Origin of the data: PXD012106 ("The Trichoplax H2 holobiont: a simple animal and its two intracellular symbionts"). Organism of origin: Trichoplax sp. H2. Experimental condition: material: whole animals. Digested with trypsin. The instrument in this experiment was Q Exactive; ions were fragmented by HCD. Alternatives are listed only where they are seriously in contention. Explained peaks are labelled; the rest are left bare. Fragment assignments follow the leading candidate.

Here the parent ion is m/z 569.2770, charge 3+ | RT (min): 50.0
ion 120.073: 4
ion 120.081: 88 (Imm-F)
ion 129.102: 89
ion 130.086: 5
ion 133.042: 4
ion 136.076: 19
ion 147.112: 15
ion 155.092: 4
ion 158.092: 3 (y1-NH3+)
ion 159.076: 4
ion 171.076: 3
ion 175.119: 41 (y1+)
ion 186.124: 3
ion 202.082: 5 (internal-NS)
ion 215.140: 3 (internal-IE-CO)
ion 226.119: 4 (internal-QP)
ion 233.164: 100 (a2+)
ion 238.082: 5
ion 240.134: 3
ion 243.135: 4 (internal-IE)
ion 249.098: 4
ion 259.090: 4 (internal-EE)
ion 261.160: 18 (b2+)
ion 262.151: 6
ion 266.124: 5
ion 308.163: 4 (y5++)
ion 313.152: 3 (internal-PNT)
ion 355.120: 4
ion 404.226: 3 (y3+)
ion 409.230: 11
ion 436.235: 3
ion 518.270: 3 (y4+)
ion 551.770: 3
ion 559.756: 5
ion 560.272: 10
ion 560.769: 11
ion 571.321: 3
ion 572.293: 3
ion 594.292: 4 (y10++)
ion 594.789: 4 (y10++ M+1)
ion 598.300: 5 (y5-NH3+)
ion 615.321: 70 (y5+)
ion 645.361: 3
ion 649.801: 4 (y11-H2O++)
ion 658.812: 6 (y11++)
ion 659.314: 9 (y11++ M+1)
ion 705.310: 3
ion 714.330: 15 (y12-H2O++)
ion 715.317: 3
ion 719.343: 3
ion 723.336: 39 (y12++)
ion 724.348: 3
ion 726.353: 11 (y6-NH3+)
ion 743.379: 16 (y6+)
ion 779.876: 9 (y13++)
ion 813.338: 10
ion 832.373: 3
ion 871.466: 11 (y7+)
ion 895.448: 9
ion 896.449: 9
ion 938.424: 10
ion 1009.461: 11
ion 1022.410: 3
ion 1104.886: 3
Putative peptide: FIEENSDKQPNTQR (almost certain)
Mods: none
Chemical formula: C71H112N22O27
Theoretical neutral mass: 1704.8067 Da
Mass error: +1.4 ppm
Protein: PH domain-containing protein (TRIADDRAFT_52201, B3RM18)
Residues whose order the peaks leave open: N5-D7, T12-Q13